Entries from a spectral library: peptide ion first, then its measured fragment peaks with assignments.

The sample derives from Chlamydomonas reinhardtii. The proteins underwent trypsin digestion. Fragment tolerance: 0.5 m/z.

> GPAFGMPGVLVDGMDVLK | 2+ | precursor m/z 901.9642
430.2	4 "b5"
485.2	7
533.3	5 "a6"
543.3	16 "b6-H2O"
561.3	18 "b6"
622.0	6 "y12++"
662.3	7 "y6"
777.4	7 "y7"
789.5	5 "y15++"
796.4	5 "b9-H2O"
797.4	4
814.4	8 "b9"
815.5	3 "b9 iso1"
855.3	3
859.4	4 "y8-NH3"
862.5	3
865.6	5
866.5	7
869.5	3
874.5	3
876.5	7 "y8"
877.6	4 "y8 iso1"
881.5	3
883.3	19
884.2	32
885.3	4
962.9	4
989.6	15 "y9"
990.7	5 "y9 iso1"
991.7	3
1026.8	4
1088.8	3 "y10"
1141.7	4 "b12"
1142.8	3 "b12 iso1"
1145.7	5 "y11"
1242.8	100 "y12"
1243.8	46 "y12 iso1"
1373.8	5 "y13"
1430.9	14 "y14"
1431.9	7 "y14 iso1"
Conf.: very strong

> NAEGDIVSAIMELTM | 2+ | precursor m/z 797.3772
600.3	9 "b6"
624.3	28 "y5"
625.3	7 "y5 iso1"
672.6	11
682.4	11 "b7-NH3"
699.4	25 "b7"
700.4	7 "b7 iso1"
706.5	12
714.1	11
723.1	57
728.1	29
729.0	11
737.5	20 "y6"
746.2	6
750.5	6
767.0	7
767.9	6
770.6	9
771.4	6
772.5	6
773.6	7
777.5	6
779.1	100
779.9	55
784.3	8
785.2	19
786.3	8
840.4	7 "b9-NH3"
857.4	11 "b9"
895.5	28 "y8"
896.4	10 "y8 iso1"
953.5	6 "b10-NH3"
970.5	37 "b10"
971.6	12 "b10 iso1"
994.6	14 "y9"
1101.5	12 "b11"
1230.6	15 "b12"
1231.6	9 "b12 iso1"
1343.7	19 "b13"
1344.7	10 "b13 iso1"
Conf.: very strong